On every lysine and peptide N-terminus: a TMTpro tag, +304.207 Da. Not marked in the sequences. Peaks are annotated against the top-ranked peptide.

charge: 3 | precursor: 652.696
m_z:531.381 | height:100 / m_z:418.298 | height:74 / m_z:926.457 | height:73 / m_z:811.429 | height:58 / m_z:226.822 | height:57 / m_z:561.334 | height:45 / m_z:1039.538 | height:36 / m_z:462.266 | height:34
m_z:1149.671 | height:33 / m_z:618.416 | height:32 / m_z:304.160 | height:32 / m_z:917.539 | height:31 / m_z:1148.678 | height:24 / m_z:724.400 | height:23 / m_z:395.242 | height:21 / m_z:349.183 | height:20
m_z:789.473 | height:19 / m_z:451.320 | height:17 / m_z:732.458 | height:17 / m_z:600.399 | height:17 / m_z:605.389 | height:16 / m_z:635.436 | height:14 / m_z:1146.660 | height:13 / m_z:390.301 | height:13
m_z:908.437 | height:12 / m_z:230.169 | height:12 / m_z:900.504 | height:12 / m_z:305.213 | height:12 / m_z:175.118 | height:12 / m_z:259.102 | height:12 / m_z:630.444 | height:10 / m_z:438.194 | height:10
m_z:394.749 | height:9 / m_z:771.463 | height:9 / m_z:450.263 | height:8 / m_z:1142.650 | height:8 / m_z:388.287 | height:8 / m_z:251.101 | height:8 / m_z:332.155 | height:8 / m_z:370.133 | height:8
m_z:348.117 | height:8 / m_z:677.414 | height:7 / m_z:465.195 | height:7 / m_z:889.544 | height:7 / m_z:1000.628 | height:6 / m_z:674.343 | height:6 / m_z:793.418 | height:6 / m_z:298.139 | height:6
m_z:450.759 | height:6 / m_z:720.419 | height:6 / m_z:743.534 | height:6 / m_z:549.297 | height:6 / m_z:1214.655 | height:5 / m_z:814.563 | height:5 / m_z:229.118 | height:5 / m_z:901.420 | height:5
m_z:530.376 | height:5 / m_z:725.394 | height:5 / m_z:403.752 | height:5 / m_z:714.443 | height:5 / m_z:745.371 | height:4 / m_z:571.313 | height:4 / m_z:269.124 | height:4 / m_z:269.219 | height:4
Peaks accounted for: 175.118 is y1, 349.183 is y3, 462.266 is y4, 561.334 is y5, 724.400 is y6, 811.429 is y7, 926.457 is y8, 1039.538 is y9, 418.298 is b1, 531.381 is b2, 618.416 is b3, 732.458 is b4, 789.473 is b5, 917.539 is b6, 332.155 is y3-NH3, 793.418 is y7-H2O, 908.437 is y8-H2O, 600.399 is b3-H2O, 714.443 is b4-H2O, 771.463 is b5-H2O, 900.504 is b6-NH3, 1214.655 is b9-H2O, 390.301 is a1, 889.544 is a6, 229.118 is internal-LD, 251.101 is internal-SY, 259.102 is internal-SNG, 465.195 is internal-DSYV, 305.213 is tag ion
Potential peptides:
* LISNGQLDSYVISSR [0.99]
PTMs: only the fixed ones | Molecular formula: C79[13C]7H143N21[15N]2O28 | Monoisotopic mass: 1955.0648 Da | Intensity explained: 64% | Cleavages seen: 13 of 14 | Organism: Bdellovibrio bacteriovorus

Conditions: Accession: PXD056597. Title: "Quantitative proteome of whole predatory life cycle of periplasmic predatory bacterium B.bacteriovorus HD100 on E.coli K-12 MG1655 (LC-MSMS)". The biological source of the sample is Bdellovibrio bacteriovorus HD100. Sample conditions: strain: HD100 and K-12 MG1655; material: cell pellet; genotype: wild type; medium: Ca/HEPES buffer. Protease for the digest: trypsin. Data acquired on Orbitrap Fusion Lumos.